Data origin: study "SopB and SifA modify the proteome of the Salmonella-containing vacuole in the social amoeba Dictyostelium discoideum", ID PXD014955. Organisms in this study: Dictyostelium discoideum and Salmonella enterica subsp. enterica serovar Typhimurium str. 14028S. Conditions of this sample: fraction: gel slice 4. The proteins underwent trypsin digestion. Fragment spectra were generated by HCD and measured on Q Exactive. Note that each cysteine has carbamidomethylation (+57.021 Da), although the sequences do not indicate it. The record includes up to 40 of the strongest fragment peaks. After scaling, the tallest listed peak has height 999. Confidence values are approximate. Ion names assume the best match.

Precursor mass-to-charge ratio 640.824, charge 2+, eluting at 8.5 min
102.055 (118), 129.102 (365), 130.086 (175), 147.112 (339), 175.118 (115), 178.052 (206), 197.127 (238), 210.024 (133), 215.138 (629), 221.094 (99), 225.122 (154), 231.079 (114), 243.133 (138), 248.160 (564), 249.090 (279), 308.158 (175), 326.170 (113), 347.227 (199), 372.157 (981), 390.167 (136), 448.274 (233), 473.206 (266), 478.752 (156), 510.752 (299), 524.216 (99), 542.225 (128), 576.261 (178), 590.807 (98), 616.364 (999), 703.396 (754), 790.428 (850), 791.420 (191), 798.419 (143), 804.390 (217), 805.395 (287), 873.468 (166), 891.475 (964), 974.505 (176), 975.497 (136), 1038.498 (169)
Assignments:
y(1) 147.112
y(2) 248.160
y(3) 347.227
y(4) 448.274
y(6) 616.364
y(7) 703.396
y(8) 790.428
y(9) 891.475
b(2) 243.133
b(3) 390.167
y(1)-H2O 129.102
y(1)-NH3 130.086
y(9)-H2O 873.468
y(10)-CH4SO 974.505
y(10)-H2O 2+ 510.752
b(2)-H2O 225.122
b(3)-CH4SO 326.170
b(3)-H2O 372.157
b(4)-H2O 473.206
a(1) 102.055
a(2) 215.138
internal M(+15.99)T-CO 221.094
internal M(+15.99)T-H2O 231.079
internal M(+15.99)T 249.090
Peptide call: ELM(+15.99)TSSPATVTK
Match probability: 99%
Formula: C53H93N13O21S; Theoretical neutral mass: 1279.6330 Da; Intensity explained: 77%; Bond coverage: 9 of 11; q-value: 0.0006; From protein: Aspartate--tRNA ligase, mitochondrial (maspS, Q55C99); Precursor neutral mass: 1279.633 Da; Residues whose order the peaks leave open: E1-L2, P7-A8